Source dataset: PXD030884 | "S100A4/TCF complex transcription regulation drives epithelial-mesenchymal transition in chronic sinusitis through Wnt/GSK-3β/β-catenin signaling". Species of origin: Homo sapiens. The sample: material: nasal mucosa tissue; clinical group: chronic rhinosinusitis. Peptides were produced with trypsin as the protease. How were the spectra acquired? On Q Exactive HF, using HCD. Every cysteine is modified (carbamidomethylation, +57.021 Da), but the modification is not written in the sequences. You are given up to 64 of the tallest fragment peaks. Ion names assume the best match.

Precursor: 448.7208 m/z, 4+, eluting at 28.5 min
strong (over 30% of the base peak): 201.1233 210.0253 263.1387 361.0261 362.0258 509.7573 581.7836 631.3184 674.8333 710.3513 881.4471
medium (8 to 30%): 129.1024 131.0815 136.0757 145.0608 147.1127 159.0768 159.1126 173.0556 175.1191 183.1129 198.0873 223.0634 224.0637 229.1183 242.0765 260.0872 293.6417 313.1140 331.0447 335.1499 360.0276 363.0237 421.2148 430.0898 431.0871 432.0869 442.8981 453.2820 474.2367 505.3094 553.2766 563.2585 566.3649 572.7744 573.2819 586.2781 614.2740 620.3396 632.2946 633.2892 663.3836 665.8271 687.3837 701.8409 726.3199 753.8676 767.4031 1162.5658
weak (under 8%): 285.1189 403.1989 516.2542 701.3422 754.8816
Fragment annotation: y1 +R 175.12; y4 +TTK 505.31; y5 +D 620.34; y6 +F 767.40; y7 +N 881.45; y8(2+) +H 509.76; y9(2+) +S 553.28; y10 +G 1162.57; y10(2+) 581.78; y11(2+) +V 631.32; y11(3+) 421.21; y12(2+) +S 674.83; y13(2+) +A 710.35; y14(2+) +S 753.87; b2 +LD 229.12; y10-H2O(2+) 572.77; y12-H2O(2+) 665.83; y13-H2O(2+) 701.34; y13-NH3(2+) 701.84; a2 201.12; int SA-CO 131.08; int GS 145.06; int SA 159.08; int DG 173.06; int DGS-H2O 242.08; int DGS 260.09
Interpretation: LDGSASVGSHNFDTTKR [near certain]
Molecular formula: C74H118N24O28
Precursor mass error: -0.4 ppm
Explained intensity: 53%
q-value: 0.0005
From protein: Collagen alpha-1(VI) chain (COL6A1, P12109)
Location: 834-850
Taxon: Homo sapiens
Cleavage: one end was not made by the enzyme